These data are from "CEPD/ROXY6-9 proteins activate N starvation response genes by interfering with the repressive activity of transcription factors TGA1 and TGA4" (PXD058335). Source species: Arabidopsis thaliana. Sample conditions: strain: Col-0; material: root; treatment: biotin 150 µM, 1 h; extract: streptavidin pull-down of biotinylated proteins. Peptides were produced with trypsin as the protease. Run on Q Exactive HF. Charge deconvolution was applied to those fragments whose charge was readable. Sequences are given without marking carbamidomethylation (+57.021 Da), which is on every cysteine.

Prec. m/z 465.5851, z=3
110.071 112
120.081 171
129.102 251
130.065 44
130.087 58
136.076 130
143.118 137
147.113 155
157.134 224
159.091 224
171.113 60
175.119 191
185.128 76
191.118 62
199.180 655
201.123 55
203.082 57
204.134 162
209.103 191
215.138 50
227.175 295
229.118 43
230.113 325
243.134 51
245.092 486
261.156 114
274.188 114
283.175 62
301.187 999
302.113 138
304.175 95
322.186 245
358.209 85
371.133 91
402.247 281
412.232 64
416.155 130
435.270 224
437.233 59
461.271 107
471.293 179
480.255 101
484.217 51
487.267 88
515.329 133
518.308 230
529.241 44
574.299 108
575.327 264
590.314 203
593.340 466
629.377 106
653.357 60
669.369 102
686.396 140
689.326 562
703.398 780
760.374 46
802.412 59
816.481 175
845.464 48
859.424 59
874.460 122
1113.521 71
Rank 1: HALITGIDSWPGK (99%)
Cleavages seen: 11 of 12
Residues whose order the peaks leave open: H1-A2
Labelled peaks: imm H 110.071, y1-H2O 129.102, y1-NH3 130.087, y1 147.113, imm W 159.091, y2 204.134, b2 209.103, y3-H2O 283.175, y3 301.187, b3-H2O 304.175, b3 322.186, b4 435.270, y4 487.267, b5-H2O 518.308, y5 574.299, b6-H2O 575.327, b6 593.340, y6 689.326, y7 802.412, y8 859.424